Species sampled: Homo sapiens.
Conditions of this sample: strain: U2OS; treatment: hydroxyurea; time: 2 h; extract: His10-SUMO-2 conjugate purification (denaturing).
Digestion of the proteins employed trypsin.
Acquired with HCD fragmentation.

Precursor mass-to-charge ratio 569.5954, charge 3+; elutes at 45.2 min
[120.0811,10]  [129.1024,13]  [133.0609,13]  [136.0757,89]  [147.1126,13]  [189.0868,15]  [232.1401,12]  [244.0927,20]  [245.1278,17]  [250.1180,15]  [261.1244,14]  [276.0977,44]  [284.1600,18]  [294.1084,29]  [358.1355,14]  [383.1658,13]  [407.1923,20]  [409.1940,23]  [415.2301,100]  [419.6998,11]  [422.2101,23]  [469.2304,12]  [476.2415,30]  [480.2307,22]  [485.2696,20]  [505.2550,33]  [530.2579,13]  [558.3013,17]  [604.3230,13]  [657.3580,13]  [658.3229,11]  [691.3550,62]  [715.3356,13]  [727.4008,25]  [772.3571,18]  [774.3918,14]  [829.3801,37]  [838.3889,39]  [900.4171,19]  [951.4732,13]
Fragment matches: 129.1024 (y1-H2O+), 136.0757 (immonium Y), 147.1126 (y1+), 244.0927 (internal GAD), 276.0977 (b2-H2O+), 294.1084 (b2+), 407.1923 (b3+), 415.2301 (y4+), 530.2579 (y5+), 715.3356 (y8+), 772.3571 (y9+), 829.3801 (y10+), 900.4171 (y11+)
Proposed sequence: (carb)-SYLSGGAGAAGGGGADPGNK [99%]
PTMs: carbamylation on the N-terminus
Molecular formula: C69H107N23O28
Error: -0.7 ppm
Taxon: Homo sapiens
Observed mass: 1705.764 Da
Probably mixed in: TSLM(ox)SVC(cam)LGR (2+), giving 189.0868 (b2+), 232.1401 (y2+), 505.2550 (y4+), 604.3230 (y5+), 691.3550 (y6+), 838.3889 (y7+), 951.4732 (y8+)